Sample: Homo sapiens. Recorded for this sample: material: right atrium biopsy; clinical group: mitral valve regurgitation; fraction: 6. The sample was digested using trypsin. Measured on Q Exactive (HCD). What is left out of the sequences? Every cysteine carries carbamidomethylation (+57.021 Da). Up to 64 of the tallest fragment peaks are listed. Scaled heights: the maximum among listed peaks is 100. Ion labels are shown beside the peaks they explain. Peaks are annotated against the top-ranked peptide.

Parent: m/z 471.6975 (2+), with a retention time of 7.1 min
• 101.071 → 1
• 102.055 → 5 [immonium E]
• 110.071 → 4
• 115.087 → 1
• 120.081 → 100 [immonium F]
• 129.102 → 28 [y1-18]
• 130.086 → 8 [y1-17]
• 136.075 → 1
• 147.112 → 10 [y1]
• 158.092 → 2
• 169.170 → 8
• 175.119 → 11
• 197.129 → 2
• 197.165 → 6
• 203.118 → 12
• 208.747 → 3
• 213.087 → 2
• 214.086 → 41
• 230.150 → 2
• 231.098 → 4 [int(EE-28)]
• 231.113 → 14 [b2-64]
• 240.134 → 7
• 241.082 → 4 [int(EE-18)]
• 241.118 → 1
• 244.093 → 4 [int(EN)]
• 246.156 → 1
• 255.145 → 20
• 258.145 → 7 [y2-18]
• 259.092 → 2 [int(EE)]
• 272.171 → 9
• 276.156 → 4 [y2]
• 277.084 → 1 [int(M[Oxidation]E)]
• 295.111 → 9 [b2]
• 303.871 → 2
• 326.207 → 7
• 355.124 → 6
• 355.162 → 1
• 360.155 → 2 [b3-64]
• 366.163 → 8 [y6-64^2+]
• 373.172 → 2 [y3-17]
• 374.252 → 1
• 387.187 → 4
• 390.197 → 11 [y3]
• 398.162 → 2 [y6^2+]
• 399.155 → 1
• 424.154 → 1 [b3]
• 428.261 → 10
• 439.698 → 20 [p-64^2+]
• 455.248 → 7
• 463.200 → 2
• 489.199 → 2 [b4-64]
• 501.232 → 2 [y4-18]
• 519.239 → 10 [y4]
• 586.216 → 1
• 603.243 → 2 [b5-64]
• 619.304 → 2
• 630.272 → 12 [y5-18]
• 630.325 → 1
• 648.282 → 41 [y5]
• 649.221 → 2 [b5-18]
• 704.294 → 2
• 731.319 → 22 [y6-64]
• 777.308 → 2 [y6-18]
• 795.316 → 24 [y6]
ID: FM[Oxidation]EENEK, near certain, 99%
Mods: oxidation on M2; Formula: C39H59N9O16S; Calculated monoisotopic mass: 941.3800 Da; Precursor error: +0.4 ppm; Bonds covered: 6 of 6; Protein match: B-cell receptor-associated protein 29 (BCAP29, Q9UHQ4); Position in protein: 151-157; Species: Homo sapiens; Order taken from the database: none